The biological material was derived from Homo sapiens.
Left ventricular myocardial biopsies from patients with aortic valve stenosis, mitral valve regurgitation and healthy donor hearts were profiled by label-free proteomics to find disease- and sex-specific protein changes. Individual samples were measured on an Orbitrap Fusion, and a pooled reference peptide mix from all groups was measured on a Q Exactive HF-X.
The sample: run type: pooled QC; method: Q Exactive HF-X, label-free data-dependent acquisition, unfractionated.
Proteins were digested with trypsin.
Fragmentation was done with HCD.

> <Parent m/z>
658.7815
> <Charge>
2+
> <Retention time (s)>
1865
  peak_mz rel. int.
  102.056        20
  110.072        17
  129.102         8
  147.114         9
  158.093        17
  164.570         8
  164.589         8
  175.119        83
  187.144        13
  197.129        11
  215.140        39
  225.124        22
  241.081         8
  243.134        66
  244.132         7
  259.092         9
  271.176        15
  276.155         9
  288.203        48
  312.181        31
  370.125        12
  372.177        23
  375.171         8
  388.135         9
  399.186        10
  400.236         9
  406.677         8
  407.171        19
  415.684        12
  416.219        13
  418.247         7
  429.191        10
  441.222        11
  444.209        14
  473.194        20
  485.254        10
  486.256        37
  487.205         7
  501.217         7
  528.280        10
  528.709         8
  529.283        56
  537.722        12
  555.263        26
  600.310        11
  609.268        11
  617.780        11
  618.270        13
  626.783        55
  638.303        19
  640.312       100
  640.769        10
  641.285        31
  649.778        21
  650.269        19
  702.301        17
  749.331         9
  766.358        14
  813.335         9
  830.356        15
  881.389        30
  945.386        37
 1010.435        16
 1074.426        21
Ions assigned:
175.119 → y1
312.181 → y2
441.222 → y3
555.263 → y4
702.301 → y5
830.356 → y6
415.684 → y6 2+
945.386 → y7
473.194 → y7 2+
1074.426 → y8
537.722 → y8 2+
243.134 → b2
372.177 → b3
487.205 → b4
158.093 → y1-NH3
638.303 → y5-CH4SO
766.358 → y6-CH4SO
813.335 → y6-NH3
406.677 → y6-H2O 2+
407.171 → y6-NH3 2+
881.389 → y7-CH4SO
1010.435 → y8-CH4SO
528.709 → y8-H2O 2+
225.124 → b2-H2O
102.056 → a1
215.140 → a2
626.783 → precursor-CH4SO 2+
649.778 → precursor-H2O 2+
650.269 → precursor-NH3 2+
110.072 → immonium H
What it could be:
* (fo)-TLEDQM(ox)NEHR	75%
* T(fo)LEDQM(ox)NEHR	10%
* something unlisted	15%
Protein: Myosin-7 (MYH7, P12883) | Protein positions: 1251-1260 | Taxon: Homo sapiens | Observed mass: 1315.548 Da